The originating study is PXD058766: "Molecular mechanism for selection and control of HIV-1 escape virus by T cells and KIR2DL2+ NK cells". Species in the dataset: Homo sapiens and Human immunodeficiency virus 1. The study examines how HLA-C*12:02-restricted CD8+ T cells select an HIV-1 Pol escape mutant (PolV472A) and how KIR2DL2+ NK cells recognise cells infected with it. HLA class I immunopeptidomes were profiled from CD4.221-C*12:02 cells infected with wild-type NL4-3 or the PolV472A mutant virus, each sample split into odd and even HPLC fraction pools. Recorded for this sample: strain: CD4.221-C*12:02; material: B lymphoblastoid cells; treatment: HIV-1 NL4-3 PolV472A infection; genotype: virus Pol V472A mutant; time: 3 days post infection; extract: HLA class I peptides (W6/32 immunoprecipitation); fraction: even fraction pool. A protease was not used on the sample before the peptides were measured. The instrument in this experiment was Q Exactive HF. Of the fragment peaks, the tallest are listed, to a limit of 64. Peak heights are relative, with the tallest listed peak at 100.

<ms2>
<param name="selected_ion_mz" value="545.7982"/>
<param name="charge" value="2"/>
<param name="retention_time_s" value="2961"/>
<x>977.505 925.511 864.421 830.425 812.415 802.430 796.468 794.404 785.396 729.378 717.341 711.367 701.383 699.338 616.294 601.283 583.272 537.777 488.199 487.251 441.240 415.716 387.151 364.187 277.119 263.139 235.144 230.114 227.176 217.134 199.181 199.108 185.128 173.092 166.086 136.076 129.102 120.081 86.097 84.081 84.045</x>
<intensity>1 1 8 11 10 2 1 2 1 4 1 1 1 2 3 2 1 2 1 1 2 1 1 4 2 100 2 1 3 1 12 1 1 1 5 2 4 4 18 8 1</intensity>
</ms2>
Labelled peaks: y1 at 166.09, y7 at 864.42, y8 at 977.51, b2 at 227.18, b7 at 796.47, b8 at 925.51, y2-H2O at 277.12, a2 at 199.18, E-H2O immonium at 84.05, L/I immonium at 86.10, F immonium at 120.08
Candidate: IINERVAEF (firm)
Formula: C49H79N13O15; Monoisotopic mass: 1089.5819 Da; Taxon: Homo sapiens; Measured neutral mass: 1089.582 Da; Residues whose order the peaks leave open: N3-A7